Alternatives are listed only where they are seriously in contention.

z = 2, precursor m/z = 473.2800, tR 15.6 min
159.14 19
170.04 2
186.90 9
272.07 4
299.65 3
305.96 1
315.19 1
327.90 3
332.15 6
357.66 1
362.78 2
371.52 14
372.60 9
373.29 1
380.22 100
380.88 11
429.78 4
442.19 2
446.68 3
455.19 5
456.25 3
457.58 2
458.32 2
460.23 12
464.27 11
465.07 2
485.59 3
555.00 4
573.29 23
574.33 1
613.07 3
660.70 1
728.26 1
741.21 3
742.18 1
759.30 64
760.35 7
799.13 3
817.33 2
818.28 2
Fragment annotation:
186.90 b2
332.15 y3
380.22 y6 2+
429.78 y7 2+
460.23 y4
464.27 precursor-H2O 2+
573.29 y5
574.33 y5 iso1
759.30 y6
760.35 y6 iso1
Suggested sequence: SVWIKNAK
Match probability: 99%
Alternative assignments: none found
Mods: none | Elemental formula: C44H72N12O11 | Theoretical neutral mass: 944.5444 Da | Mass error: +1.2 ppm | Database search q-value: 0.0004 | Protein match: Dihydroorotase (pyrC, A0A2T5IL28) | Protein positions: 2-9 | Neutral mass: 944.545 Da

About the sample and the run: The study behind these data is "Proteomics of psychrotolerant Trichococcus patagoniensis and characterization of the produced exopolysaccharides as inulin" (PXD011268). Organism(s): Trichococcus patagoniensis. Conditions of this sample: strain: DSM 18806T; material: cells; treatment: growth at 0 °C; extract: French press lysate, in-gel tryptic digest; fraction: gel slice c. The proteins underwent trypsin digestion. Run on LTQ Orbitrap, fragmented with CID. Fragment tolerance: 0.5 m/z.